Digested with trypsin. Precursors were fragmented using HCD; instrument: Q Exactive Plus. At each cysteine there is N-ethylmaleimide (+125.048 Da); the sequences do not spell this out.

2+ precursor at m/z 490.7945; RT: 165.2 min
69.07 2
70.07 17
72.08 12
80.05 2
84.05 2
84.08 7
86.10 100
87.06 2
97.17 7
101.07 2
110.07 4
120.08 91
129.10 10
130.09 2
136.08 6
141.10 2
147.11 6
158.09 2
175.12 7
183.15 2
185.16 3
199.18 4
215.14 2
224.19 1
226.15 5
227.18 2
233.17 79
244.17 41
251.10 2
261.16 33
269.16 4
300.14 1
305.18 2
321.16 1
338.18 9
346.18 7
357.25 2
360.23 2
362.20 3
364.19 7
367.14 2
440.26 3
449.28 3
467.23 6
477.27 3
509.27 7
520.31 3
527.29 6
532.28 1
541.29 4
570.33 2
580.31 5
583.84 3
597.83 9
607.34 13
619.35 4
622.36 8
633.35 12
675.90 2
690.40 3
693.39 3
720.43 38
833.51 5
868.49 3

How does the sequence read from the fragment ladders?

The precursor m/z of 490.7945 at charge 2+ translates to a neutral mass of 979.574 Da.

Stepping through the y ions from the C-terminus, beginning from water plus a proton (19.018):
y1 147.11: +128.09 = K
y2 244.17: +97.06 = P
y3 357.25: +113.08 = L/I
y4 520.31: +163.06 = Y
y5 607.34: +87.03 = S
y6 720.43: +113.09 = L/I
y7 833.51: +113.08 = L/I
Between the last y ion and the whole peptide (MH+): 147.07 = F

FLLSYLPK is the matched peptide, and its calculated mass is 979.574 Da. These steps cannot tell L from I.

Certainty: very strong, 99%
Matched peaks:
147.11  y1
244.17  y2
357.25  y3
520.31  y4
607.34  y5
720.43  y6
833.51  y7
261.16  b2
129.10  y1-H2O
130.09  y1-NH3
226.15  y2-H2O
233.17  a2
199.18  LL-CO internal
227.18  LL internal
251.10  SY internal
346.18  LSY-H2O internal
364.19  LSY internal
477.27  LLSY internal
70.07  immonium P
84.08  immonium K-NH3
86.10  immonium L/I
120.08  immonium F
136.08  immonium Y